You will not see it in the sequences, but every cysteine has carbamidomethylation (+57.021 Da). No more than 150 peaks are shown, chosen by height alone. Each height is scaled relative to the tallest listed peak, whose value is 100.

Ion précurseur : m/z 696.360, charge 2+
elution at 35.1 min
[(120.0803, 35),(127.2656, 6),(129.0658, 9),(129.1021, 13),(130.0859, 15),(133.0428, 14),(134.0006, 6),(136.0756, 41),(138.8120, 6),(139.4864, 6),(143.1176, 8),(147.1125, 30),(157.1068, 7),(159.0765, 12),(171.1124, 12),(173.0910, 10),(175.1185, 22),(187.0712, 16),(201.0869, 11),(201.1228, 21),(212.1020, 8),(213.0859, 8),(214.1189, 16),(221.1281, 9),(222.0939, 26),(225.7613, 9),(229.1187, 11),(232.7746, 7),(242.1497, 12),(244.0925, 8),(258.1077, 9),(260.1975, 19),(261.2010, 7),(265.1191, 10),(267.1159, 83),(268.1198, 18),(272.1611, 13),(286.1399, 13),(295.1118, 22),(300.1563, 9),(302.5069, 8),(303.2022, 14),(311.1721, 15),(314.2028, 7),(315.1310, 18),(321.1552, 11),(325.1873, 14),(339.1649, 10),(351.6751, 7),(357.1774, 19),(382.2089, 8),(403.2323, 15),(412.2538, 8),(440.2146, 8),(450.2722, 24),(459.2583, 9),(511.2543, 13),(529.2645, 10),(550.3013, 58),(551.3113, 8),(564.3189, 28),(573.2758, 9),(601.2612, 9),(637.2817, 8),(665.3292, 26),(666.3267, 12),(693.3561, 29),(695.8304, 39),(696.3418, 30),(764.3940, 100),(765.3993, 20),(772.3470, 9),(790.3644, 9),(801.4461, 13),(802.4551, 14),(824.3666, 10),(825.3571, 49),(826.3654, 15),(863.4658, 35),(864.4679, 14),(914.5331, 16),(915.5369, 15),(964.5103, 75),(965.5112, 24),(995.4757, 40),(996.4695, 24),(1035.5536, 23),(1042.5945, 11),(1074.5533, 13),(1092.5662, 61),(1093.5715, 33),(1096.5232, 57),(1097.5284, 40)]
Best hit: ADIGATVAENFGVK
Confidence: very strong
Also possible: n/a
Modifications: none | Molecular formula: C61H98N16O21 | Theoretical neutral mass: 1390.7092 Da | Cleavages seen: 11 of 13 | Cleavage: one end was not made by the enzyme | Residues the ladder does not order: A1-D2, G12-V13
Ion assignments:
120.08,imm F
129.10,y1-H2O
130.09,y1-NH3
147.11,y1
159.08,a2
187.07,b2
242.15,internal IGA
272.16,a3
286.14,internal DIG
300.16,b3
303.20,y3
315.13,internal AEN
339.16,b4-H2O
357.18,b4
450.27,y4
511.25,b6-H2O
529.26,b6
564.32,y5
693.36,y6
764.39,y7
765.40,y7 M+1
863.47,y8
864.47,y8 M+1
964.51,y9
965.51,y9 M+1
1035.55,y10
1074.55,y11-H2O
1092.57,y11
1093.57,y11 M+1

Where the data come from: Proteolytic enzyme: trypsin. Instrument = Q Exactive HF; fragmentation = HCD.